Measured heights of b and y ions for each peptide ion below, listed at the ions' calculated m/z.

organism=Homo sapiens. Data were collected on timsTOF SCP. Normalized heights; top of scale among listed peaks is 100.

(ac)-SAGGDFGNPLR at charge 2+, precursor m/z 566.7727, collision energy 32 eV
288.203 = 23 y2
315.130 = 25 b4
385.256 = 74 y3
430.157 = 32 b5
499.299 = 22 y4
556.320 = 100 y5
634.247 = 29 b7
703.389 = 34 y6
818.416 = 28 y7
875.437 = 23 y8
932.458 = 24 y9
1003.496 = 11 y10

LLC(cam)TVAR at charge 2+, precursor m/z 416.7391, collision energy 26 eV
227.175 = 23 b2
345.224 = 22 y3
387.206 = 13 b3
446.272 = 77 y4
606.303 = 100 y5
719.387 = 27 y6

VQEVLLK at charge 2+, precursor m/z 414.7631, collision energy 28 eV
228.134 = 100 b2
260.197 = 36 y2
357.177 = 72 b3
373.281 = 42 y3
456.245 = 43 b4
472.349 = 52 y4
601.392 = 52 y5
729.451 = 80 y6

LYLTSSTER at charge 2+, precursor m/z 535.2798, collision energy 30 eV
277.155 = 24 b2
390.239 = 23 b3
491.286 = 16 b4
492.241 = 23 y4
579.273 = 37 y5
680.321 = 95 y6
793.405 = 100 y7
956.468 = 16 y8

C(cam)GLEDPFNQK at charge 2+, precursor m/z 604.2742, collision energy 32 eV
275.171 = 19 y2
331.143 = 53 b3
389.214 = 23 y3
460.186 = 37 b4
536.283 = 13 y4
575.213 = 36 b5
633.336 = 100 y5
672.266 = 19 b6
748.362 = 70 y6
819.334 = 10 b7
877.405 = 53 y7
990.489 = 26 y8
1047.510 = 19 y9

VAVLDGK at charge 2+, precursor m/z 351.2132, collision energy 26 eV
204.134 = 64 y2
270.181 = 26 b3
319.161 = 49 y3
432.245 = 100 y4
531.314 = 30 y5

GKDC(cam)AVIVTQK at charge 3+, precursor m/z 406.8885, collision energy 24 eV
376.219 = 100 y3
461.181 = 58 b4
475.287 = 23 y4
532.218 = 46 b5
588.372 = 74 y5
631.287 = 49 b6

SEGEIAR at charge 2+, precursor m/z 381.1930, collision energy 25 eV
217.082 = 33 b2
246.156 = 32 y2
359.240 = 44 y3
403.146 = 17 b4
488.283 = 55 y4
545.304 = 100 y5
674.347 = 35 y6

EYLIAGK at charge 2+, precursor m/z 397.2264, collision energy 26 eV
204.134 = 41 y2
275.171 = 72 y3
293.113 = 100 b2
388.255 = 60 y4
501.340 = 81 y5
590.318 = 49 b5
664.403 = 67 y6